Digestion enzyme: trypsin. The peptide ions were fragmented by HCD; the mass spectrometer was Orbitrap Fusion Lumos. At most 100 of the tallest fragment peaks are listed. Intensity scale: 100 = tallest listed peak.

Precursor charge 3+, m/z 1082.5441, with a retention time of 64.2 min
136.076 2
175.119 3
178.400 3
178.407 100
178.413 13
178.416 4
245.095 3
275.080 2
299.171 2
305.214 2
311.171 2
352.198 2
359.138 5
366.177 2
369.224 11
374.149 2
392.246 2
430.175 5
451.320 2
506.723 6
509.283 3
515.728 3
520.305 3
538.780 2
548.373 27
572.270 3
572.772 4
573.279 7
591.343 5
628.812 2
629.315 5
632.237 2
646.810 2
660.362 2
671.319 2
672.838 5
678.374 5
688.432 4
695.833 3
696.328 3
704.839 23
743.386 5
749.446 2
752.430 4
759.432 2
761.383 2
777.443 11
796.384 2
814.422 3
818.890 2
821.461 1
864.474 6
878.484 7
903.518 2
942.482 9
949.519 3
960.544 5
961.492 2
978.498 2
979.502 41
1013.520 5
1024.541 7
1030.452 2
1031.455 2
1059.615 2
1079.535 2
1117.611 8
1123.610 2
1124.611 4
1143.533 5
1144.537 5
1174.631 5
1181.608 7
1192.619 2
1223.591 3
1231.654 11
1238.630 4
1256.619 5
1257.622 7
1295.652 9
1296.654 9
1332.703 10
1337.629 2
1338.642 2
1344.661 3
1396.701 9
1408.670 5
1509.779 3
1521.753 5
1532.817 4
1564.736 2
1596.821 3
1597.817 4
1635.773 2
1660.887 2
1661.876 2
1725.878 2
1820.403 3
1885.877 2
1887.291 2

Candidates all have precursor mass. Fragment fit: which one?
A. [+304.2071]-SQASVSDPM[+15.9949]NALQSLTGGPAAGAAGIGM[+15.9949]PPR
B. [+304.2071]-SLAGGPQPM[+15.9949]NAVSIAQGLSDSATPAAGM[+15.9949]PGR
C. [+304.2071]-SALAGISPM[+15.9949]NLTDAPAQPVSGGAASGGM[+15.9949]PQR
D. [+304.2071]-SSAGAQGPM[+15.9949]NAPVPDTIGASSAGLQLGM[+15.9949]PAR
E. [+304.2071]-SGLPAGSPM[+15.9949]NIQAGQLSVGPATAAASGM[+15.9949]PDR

Pick A, [+304.2071]-SQASVSDPM[+15.9949]NALQSLTGGPAAGAAGIGM[+15.9949]PPR. Matched fragment ions of the b and y series: 24 for A, 2 for B, 2 for C, 4 for D and 2 for E.

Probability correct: 99%
Annotated peaks: 175.119 is y1, 299.171 is internal-NAL, 305.214 is tag ion, 352.198 is y3-NH3, 359.138 is internal-PM[+15.9949]N, 369.224 is y3, 392.246 is b1, 430.175 is internal-PM[+15.9949]NA, 509.283 is y5-CH4SO, 520.305 is b2, 573.279 is y5, 591.343 is b3, 660.362 is b4-H2O, 671.319 is internal-PM[+15.9949]NALQ, 678.374 is b4, 743.386 is y7, 749.446 is a5, 759.432 is b5-H2O, 777.443 is b5, 814.422 is y8, 821.461 is y9-CH4SO, 864.474 is b6, 878.484 is y10-CH4SO, 942.482 is y10, 949.519 is y11-CH4SO, 961.492 is b7-H2O, 979.502 is b7, 1013.520 is y11, 1117.611 is y13-CH4SO, 1174.631 is y14-CH4SO, 1181.608 is y13, 1223.591 is b9, 1231.654 is y15-CH4SO, 1238.630 is y14, 1295.652 is y15, 1296.654 is y15 M+1, 1332.703 is y16-CH4SO, 1337.629 is b10, 1338.642 is b10 M+1, 1396.701 is y16, 1408.670 is b11, 1509.779 is y17, 1521.753 is b12, 1532.817 is y18-CH4SO, 1596.821 is y18, 1597.817 is y18 M+1